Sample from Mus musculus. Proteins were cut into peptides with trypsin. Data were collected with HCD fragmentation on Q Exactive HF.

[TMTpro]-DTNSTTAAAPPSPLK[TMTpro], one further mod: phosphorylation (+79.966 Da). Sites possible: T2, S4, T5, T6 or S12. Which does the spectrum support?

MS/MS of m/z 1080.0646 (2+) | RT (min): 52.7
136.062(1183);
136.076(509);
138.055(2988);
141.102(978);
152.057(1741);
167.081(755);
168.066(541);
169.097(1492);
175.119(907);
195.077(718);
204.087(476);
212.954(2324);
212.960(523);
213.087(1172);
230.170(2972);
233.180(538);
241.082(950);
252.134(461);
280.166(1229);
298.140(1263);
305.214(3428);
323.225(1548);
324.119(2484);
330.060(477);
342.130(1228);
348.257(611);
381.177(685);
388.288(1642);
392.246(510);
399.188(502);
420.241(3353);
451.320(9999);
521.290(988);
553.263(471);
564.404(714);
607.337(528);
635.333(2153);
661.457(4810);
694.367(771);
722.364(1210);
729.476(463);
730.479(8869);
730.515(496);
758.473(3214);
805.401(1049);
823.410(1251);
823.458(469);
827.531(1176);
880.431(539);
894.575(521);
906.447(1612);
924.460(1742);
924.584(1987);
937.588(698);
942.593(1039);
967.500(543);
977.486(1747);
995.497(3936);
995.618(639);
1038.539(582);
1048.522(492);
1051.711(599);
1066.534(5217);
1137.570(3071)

The modification lies on S12, hence [TMTpro]-DTNSTTAAAPPS[Phospho]PLK[TMTpro]. S12 fits b7 at 995.497, b8 at 1066.534 and b9 at 1137.570; the alternative, T6, fails to. Evidence: b7 at 995.497, b8 at 1066.534 and b9 at 1137.570. Fits S12. Does not fit T5. Localization to S12 is in line with b7 at 995.497, b8 at 1066.534 and b9 at 1137.570; localization to S4 is not.

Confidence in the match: 0.99
Fragment ions: 451.320 [y1]; 564.404 [y2]; 661.457 [y3]; 420.241 [b1]; 521.290 [b2]; 635.333 [b3]; 722.364 [b4]; 823.410 [b5]; 924.460 [b6]; 995.497 [b7]; 1066.534 [b8]; 1137.570 [b9]; 730.479 [y4-98]; 827.531 [y5-98]; 924.584 [y6-98]; 995.618 [y7-98]; 805.401 [b5-18]; 906.447 [b6-18]; 977.486 [b7-18]; 1048.522 [b8-18]; 392.246 [a1]; 607.337 [a3]; 694.367 [a4]; 967.500 [a7]; 1038.539 [a8]; 141.102 [int(AP-28)]; 169.097 [int(AP)]; 305.214 [whole tag]